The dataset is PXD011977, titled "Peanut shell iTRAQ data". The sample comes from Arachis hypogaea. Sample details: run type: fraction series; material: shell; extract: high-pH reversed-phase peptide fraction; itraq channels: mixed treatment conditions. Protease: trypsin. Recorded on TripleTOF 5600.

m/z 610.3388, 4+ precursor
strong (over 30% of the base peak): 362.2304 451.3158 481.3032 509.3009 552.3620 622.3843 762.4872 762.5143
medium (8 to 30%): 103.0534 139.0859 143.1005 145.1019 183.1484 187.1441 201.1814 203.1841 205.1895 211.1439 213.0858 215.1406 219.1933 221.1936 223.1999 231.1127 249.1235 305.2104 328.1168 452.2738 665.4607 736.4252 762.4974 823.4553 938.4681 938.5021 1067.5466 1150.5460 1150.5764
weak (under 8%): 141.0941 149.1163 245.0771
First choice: (itraq8)-GFLNSDETLFTFPLTK(itraq8) (confident)
Mods: an iTRAQ 8-plex tag on the N-terminus and an iTRAQ 8-plex tag on K16; Formula: C100[13C]14H176N24[15N]2O32; Calculated monoisotopic mass: 2437.3354 Da; Share of listed intensity explained: 62%; Order not fixed by the main ion series: D6-F12, P13-L14
Labelled peaks: 509.3009 b2 | 362.2304 b1 | 552.3620 y2 | 481.3032 a2 | 622.3843 b3 | 451.3158 y1 | 736.4252 b4 | 183.1484 PL-CO internal | 231.1127 FT-H2O internal | 305.2104 whole tag | 211.1439 PL internal | 1150.5764 b8-H2O | 823.4553 b5 | 762.4974 y4 | 249.1235 FT internal | 245.0771 DE internal